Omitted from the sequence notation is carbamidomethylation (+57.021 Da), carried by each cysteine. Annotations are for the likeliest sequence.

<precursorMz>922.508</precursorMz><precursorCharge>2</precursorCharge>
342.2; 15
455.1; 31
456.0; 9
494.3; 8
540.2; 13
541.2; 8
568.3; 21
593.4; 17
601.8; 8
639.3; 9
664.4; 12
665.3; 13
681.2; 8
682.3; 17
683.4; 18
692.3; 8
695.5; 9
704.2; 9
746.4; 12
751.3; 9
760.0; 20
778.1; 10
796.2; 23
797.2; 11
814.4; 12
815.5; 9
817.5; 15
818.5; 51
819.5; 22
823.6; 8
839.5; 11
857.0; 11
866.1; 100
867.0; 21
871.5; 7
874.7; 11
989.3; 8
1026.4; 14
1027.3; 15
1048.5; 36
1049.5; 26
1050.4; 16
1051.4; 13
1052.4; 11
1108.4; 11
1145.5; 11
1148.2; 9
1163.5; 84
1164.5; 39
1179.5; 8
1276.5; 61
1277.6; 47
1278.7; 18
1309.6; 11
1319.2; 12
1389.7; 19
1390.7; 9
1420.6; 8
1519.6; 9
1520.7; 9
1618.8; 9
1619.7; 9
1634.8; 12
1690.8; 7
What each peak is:
455.1: b_4
456.0: b_4 isotope
540.2: a_5
568.3: b_5
639.3: y_11++
665.3: y_6-NH3
681.2: b_6
682.3: y_6
695.5: y_12++
760.0: y_13++
796.2: b_7
797.2: b_7 isotope
817.5: y_14++
818.5: y_7
819.5: y_7 isotope
866.1: y_15++
1026.4: b_9
1048.5: y_9
1049.5: y_9 isotope
1145.5: b_10-NH3
1163.5: y_10
1164.5: y_10 isotope
1276.5: y_11
1277.6: y_11 isotope
1389.7: y_12
1390.7: y_12 isotope
1420.6: b_12
1519.6: b_13
1520.7: b_13 isotope
1618.8: b_14
1619.7: b_14 isotope
Sequences that fit:
1) IPDEIIDMVK(+8)EEVVAK(+8) 99%
Chemical formula: C69[13C]12H138N14[15N]4O27S
Monoisotopic mass: 1842.9984 Da
Cleavages seen: 12 of 15
Source protein: U6 snRNA-associated Sm-like protein LSm4 (LSM4, Q9Y4Z0)
Protein positions: 71-86
Species: Homo sapiens
Neutral mass: 1843.001 Da

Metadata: Biological source: Homo sapiens. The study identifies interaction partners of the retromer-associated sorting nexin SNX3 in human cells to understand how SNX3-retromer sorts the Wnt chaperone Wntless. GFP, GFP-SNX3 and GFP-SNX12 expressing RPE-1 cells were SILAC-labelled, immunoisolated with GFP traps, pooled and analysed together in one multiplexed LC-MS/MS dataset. Recorded for this sample: strain: RPE-1; material: cell lysate; extract: GFP nanotrap immunoprecipitation; silac channels: GFP (light), GFP-SNX3 (medium), GFP-SNX12 (heavy). Proteins were subjected to digestion with trypsin. Instrument = LTQ Orbitrap Velos; fragmentation = CID. Fragment m/z values are accurate only to about 0.5.